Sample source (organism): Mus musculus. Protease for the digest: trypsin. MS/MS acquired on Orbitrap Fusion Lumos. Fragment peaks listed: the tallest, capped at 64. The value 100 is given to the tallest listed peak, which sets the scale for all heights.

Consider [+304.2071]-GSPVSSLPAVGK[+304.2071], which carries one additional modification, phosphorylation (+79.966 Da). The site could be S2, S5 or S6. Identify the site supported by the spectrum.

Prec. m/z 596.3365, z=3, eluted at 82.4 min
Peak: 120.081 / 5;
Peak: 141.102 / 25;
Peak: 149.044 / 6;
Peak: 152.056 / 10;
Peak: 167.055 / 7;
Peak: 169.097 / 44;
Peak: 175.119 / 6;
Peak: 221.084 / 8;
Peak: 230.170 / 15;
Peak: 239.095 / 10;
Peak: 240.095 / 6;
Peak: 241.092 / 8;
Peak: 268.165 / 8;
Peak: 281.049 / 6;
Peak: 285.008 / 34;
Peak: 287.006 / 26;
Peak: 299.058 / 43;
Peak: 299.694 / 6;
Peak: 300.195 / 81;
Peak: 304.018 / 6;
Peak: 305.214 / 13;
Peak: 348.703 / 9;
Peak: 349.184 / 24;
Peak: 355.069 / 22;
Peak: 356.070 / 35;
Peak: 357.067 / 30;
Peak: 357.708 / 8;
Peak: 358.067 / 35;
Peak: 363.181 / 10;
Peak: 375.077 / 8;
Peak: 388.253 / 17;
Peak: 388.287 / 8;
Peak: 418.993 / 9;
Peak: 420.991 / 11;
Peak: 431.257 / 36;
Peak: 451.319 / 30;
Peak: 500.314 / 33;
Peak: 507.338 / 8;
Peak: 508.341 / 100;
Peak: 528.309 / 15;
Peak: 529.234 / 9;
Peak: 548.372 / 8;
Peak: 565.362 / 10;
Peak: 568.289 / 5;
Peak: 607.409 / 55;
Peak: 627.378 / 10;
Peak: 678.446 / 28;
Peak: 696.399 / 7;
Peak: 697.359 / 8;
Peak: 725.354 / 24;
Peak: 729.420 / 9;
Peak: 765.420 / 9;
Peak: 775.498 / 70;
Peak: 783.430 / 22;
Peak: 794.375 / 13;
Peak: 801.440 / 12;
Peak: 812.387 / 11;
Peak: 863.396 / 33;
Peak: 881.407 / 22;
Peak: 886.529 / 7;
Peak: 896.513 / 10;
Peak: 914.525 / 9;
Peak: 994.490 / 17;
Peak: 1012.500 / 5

A fit to b2 at 529.234 and b4 at 725.354 is obtained with S2 and not with S5. Placement on S2 fits b2 at 529.234, b4 at 725.354 and b5 at 812.387; placement on S6 does not. The modification sits at S2, so the peptide is [+304.2071]-GS[+79.9663]PVSSLPAVGK[+304.2071].

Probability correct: 0.99
Assignments: internal PAV (268.165) | tag ion (305.214) | y5^2 (388.253) | b2-H3PO4 (431.257) | y1 (451.319) | y2 (508.341) | b3-H3PO4 (528.309) | b2 (529.234) | y3 (607.409) | b4-H3PO4 (627.378) | y4 (678.446) | a4 (697.359) | b4 (725.354) | y5 (775.498) | b5-H2O (794.375) | b6-H3PO4 (801.440) | b5 (812.387) | b6-H2O (881.407) | b7-H3PO4 (914.525) | b7-H2O (994.490) | b7 (1012.500)